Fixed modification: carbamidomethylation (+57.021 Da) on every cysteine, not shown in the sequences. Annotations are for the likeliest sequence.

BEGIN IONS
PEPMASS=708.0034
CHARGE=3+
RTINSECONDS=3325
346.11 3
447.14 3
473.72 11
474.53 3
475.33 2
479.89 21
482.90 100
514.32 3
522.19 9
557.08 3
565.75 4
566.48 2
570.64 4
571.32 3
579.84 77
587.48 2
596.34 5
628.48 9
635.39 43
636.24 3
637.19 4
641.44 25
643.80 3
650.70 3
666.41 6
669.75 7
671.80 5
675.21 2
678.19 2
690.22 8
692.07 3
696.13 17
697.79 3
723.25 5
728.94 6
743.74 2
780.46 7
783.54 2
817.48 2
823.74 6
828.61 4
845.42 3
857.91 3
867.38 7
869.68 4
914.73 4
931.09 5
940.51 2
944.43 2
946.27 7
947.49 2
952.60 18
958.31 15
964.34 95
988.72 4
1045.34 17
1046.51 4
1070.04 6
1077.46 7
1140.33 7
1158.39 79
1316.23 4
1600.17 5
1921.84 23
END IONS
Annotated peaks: y5-H2O = 447.14, y12-H2O 2+ = 473.72, y12 2+ = 482.90, b13-H2O 2+ = 514.32, y6 = 522.19, b14 2+ = 579.84, y14 2+ = 596.34, b15 2+ = 628.48, y8 = 666.41, y15 2+ = 669.75, b16 2+ = 671.80, y9 = 723.25, b18 2+ = 728.94, y10 = 780.46, b22 2+ = 857.91, y11 = 867.38, y22 2+ = 869.68, y24-H2O 2+ = 952.60, y12 = 964.34, b13 = 1045.34, b13 isotope = 1046.51, y13 = 1077.46, b14 = 1158.39, y24 = 1921.84
Peptide matches: {"SIPSGGGGGGGFNIPSGGGSGGGGFK": "90%"}
Monoisotopic mass: 2120.9875 Da | Precursor mass error: +0.4 ppm | Bonds covered: 12 of 25 | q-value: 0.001 | Protein: Uncharacterized protein (NPIL_72661, A0A8X6MMH5) | Residues: 332-357 | Precursor neutral mass: 2120.988 Da | Termini: one end was not made by the enzyme | Order not shown by the fragments: S1-I2, P3-S4, G19-S20, G23-K26

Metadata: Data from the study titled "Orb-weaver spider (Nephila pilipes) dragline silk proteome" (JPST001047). organism=Nephila pilipes. Recorded for this sample: material: dragline silk. The digesting enzyme was trypsin. Acquisition instrument: LTQ Orbitrap. Fragment m/z values are accurate only to about 0.5.